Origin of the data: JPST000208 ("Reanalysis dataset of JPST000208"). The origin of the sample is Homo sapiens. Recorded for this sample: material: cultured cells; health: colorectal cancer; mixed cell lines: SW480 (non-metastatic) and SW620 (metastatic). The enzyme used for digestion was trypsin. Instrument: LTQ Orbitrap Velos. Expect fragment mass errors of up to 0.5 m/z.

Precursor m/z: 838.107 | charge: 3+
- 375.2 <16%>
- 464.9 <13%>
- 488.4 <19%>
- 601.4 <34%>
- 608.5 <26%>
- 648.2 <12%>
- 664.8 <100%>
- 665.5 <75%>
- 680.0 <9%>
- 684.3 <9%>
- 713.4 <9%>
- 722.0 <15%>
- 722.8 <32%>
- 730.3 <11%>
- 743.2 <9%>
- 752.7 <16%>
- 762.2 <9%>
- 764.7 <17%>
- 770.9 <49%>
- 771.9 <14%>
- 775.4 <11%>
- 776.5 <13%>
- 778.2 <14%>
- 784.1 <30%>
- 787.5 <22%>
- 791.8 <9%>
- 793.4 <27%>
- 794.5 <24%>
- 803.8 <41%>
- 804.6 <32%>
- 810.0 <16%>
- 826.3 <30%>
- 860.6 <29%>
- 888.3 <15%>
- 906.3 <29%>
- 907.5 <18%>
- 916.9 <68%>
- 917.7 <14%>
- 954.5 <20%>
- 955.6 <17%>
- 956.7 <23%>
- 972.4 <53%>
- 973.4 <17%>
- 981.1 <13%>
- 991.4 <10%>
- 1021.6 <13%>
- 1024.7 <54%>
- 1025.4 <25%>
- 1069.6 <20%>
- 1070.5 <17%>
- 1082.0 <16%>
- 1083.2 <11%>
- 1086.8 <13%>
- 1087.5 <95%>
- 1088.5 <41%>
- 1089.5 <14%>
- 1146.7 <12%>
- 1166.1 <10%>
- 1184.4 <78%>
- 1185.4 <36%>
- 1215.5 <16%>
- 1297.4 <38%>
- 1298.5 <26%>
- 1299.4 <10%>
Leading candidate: YGEDSKLIYDLKDQGGELLSLR
Confidence: secure
Modifications: none; Elemental formula: C111H178N28O38; Explained intensity: 68%; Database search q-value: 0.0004; Source protein: Histidine--tRNA ligase, cytoplasmic (HARS1, P12081); Protein positions: 107-128; Residues the ladder does not order: Y1-G2, Q14-G15, S20-R22
Marked peaks: y12++ = 664.8, y10 = 1087.5, b10 = 1184.4, y16++ = 916.9, y18++ = 1024.7, y9 = 972.4, b13++ = 770.9, y10 M+1 = 1088.5, y14++ = 803.8, b11 = 1297.4, b10 M+1 = 1185.4, y5 = 601.4, y13++ = 722.8, y15++ = 860.6, b8 = 906.3, b7 = 793.4, y11++ = 608.5, b11 M+1 = 1298.5, b17++ = 956.7, y7 = 787.5, y9-H2O = 954.5, b19++ or b9 = 1069.6, y4 = 488.4, b8 M+1 = 907.5, y9 M+1 = 973.4, y3 = 375.2, y19++ = 1082.0, y11 = 1215.5, b8-H2O = 888.3, b4 = 464.9, y17++ = 981.1, y20++ = 1146.7, y6 = 730.3